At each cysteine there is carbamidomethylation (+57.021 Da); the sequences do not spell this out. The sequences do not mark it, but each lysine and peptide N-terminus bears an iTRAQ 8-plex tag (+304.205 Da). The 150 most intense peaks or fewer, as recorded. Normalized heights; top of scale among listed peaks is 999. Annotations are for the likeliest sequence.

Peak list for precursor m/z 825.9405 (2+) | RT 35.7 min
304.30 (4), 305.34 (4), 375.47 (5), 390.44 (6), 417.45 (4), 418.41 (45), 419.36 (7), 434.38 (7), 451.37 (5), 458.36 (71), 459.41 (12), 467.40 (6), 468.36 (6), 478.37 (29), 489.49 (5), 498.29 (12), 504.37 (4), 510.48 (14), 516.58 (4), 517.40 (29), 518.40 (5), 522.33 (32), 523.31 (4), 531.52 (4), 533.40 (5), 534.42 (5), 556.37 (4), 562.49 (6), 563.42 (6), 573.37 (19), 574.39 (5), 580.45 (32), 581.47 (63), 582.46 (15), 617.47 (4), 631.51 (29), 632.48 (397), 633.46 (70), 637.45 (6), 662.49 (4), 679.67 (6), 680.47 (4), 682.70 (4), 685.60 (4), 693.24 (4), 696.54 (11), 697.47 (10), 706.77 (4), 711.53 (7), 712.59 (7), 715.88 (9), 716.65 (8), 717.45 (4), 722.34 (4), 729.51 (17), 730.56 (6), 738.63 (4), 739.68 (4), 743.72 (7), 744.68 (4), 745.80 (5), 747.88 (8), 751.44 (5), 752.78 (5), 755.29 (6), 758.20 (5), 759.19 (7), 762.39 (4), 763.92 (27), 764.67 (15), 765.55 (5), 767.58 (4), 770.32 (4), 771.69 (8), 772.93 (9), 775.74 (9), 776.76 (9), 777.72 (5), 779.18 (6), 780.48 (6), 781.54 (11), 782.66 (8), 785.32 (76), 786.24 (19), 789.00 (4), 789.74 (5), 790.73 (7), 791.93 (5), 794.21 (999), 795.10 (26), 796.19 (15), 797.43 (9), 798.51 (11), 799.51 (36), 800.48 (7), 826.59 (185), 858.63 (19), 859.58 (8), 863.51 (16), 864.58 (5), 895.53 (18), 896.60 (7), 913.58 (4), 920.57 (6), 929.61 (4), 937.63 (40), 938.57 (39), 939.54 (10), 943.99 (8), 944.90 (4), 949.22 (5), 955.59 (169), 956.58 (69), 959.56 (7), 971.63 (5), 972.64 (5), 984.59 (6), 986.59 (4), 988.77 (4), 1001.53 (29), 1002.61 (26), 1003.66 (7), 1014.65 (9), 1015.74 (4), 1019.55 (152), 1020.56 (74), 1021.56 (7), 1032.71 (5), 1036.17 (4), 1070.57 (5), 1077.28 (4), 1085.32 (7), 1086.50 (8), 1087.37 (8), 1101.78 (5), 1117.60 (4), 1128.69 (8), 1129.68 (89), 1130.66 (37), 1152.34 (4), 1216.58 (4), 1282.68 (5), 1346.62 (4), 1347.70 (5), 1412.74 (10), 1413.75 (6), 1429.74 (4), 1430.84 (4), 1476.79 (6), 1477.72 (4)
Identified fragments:
b_3	632.48
y_8	1019.55
b_7	1129.68
y_8 13C	1020.56
b_3 13C	633.46
b_1	418.41
b_7 13C	1130.66
y_4	522.33
b_2	517.40
y_8-18	1001.53
b_1 13C	419.36
b_2 13C	518.40
y_4 13C	523.31
Interpretation: LVDPERDM(ox)SLR, confident, 99%
Modifications: oxidation on M8; Intensity explained: 26%; Cleavages seen: 4 of 10; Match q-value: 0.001; Order not shown by the fragments: P4-D7, M8-R11

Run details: Sample species: Rattus rattus. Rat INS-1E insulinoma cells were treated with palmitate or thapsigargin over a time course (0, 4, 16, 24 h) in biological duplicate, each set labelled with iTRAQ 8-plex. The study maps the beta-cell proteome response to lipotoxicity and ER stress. Sample details: material: INS-1E insulinoma cells; strain: INS-1E. Protease used: trypsin. Mass spectrometer: LTQ Orbitrap Velos. Fragmentation method: CID. The fragment scans are low resolution (about ±0.5 m/z).